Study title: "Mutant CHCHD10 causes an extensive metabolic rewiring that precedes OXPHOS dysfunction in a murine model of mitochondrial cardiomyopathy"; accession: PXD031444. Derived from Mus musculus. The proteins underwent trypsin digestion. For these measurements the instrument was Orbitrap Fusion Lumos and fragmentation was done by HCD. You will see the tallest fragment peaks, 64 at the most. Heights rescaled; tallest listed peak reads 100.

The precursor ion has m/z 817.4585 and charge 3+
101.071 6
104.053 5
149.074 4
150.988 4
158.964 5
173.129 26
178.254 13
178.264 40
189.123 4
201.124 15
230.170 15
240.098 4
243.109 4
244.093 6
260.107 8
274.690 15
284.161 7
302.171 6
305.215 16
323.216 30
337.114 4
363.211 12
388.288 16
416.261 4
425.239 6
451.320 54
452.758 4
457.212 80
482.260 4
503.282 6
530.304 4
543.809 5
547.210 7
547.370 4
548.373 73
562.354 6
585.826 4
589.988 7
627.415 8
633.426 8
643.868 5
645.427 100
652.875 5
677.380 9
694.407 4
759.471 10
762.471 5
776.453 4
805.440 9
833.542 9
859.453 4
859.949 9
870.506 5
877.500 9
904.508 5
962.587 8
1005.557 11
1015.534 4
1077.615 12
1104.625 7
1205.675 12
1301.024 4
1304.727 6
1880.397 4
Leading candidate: TVTVK(+304.21)EDQVMQQNPPK(+304.21), secure
Formula: C94[13C]14H182N24[15N]4O33S; Theoretical neutral mass: 2449.3496 Da; Mass error: +1.7 ppm; Matched intensity: 61%; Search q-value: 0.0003; Taxon: Mus musculus; Residues the ladder does not order: T1-V2, V4-K5, M10-Q12
Peaks accounted for:
101.071 6 Q immonium
104.053 5 M immonium
149.074 4 none
150.988 4 none
158.964 5 none
173.129 26 a(2)
178.254 13 none
178.264 40 none
189.123 4 none
201.124 15 b(2)
230.170 15 none
240.098 4 none
243.109 4 internal QN
244.093 6 internal DQ
260.107 8 internal MQ
274.690 15 y(2)²⁺
284.161 7 b(3)-H2O
302.171 6 b(3)
305.215 16 whole tag
323.216 30 y(3)²⁺
337.114 4 none
363.211 12 none
388.288 16 none
416.261 4 none
425.239 6 none
451.320 54 y(1)
452.758 4 none
457.212 80 none
482.260 4 none
503.282 6 none
530.304 4 b(7)-H2O²⁺
543.809 5 none
547.210 7 none
547.370 4 none
548.373 73 y(2)
562.354 6 internal K(+304.21)E
585.826 4 none
589.988 7 none
627.415 8 y(3)-H2O
633.426 8 internal TVK(+304.21)
643.868 5 b(9)-H2O²⁺
645.427 100 y(3)
652.875 5 b(9)²⁺
677.380 9 internal K(+304.21)ED
694.407 4 none
759.471 10 y(4)
762.471 5 internal TVK(+304.21)E
776.453 4 internal VK(+304.21)ED
805.440 9 internal K(+304.21)EDQ
833.542 9 b(5)
859.453 4 none
859.949 9 none
870.506 5 y(5)-NH3
877.500 9 none
904.508 5 none
962.587 8 b(6)
1005.557 11 none
1015.534 4 none
1077.615 12 b(7)
1104.625 7 none
1205.675 12 b(8)
1301.024 4 none
1304.727 6 none
1880.397 4 none